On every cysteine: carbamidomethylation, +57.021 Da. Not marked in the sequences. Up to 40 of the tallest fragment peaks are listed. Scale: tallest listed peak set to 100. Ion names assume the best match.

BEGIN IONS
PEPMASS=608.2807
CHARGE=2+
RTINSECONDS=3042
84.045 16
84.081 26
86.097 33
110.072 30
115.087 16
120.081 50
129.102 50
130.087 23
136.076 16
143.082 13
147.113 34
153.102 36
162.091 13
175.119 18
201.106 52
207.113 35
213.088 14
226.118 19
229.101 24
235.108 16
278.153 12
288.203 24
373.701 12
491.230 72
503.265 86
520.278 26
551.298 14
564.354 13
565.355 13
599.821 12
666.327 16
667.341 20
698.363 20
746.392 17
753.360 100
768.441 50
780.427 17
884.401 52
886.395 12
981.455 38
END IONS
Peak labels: 147.113 (y1 +K); 278.153 (y2 +M); 503.265 (y4 +PQ); 666.327 (y5 +Y); 753.360 (y6 +S); 884.401 (y7 +M); 981.455 (y8 +P); 491.230 (y8^2); 235.108 (b2 +FS); 129.102 (y1-18); 130.087 (y1-17); 207.113 (a2); 201.106 (PM-28 internal); 226.118 (PQ internal); 229.101 (PM internal); 84.045 (Imm-Q-17); 84.081 (Imm-K-17); 120.081 (Imm-F); 136.076 (Imm-Y)
Putative peptide: FSPMSYPQMK (0.99)
Modified residues: none; Elemental formula: C55H82N12O15S2; Calculated mass: 1214.5464 Da; Error: +0.4 ppm; Explained intensity: 64%; Backbone bonds with an ion: 7 of 9; From protein: Zinc finger protein 462 (ZNF462, Q96JM2); Species: Homo sapiens; Precursor neutral mass: 1214.547 Da; Order not shown by the fragments: F1-S2, P7-Q8

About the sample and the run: The sample derives from Homo sapiens. Sample details: strain: U2OS; treatment: hydroxyurea; time: 24 h; extract: His10-SUMO-2 conjugate purification (denaturing). The enzyme used for digestion was trypsin. MS2 fragmentation method: HCD.